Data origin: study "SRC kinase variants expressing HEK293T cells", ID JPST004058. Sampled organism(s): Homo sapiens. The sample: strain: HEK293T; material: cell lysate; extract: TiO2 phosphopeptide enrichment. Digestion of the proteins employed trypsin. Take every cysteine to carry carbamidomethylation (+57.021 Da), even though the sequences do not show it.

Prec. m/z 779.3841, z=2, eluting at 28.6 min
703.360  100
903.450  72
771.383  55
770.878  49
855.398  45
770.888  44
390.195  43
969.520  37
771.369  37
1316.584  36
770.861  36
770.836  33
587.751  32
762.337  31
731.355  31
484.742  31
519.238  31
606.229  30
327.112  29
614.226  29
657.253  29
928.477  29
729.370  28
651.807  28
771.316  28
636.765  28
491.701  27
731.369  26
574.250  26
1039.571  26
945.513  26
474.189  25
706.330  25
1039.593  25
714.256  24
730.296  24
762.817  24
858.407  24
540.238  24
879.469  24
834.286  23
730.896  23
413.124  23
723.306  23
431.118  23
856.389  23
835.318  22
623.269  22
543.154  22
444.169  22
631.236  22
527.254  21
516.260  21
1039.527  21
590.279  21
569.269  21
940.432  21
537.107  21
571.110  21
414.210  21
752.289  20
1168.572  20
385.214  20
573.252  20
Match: KLY[+79.9663]EQILAENEK - secure
Modified residues: phosphorylation on Y3
Molecular formula: C66H109N16O25P
Error: +3.1 ppm
Intensity explained: 26%
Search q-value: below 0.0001
From protein: Protein phosphatase 1 regulatory subunit 12A (PPP1R12A, O14974)
Order taken from the database: K1-L2, Y3-I6, N10-E11
Peaks accounted for:
y6: 703.360
b6: 855.398
y3: 390.195
y10: 1316.584
precursor-NH3(2+): 770.861
b7(2+): 484.742
y4: 519.238
int LY[+79.9663]EQ: 614.226
b11(2+): 706.330
int AENE: 444.169
b8: 1039.527
y5: 590.279
b9: 1168.572
y5-NH3: 573.252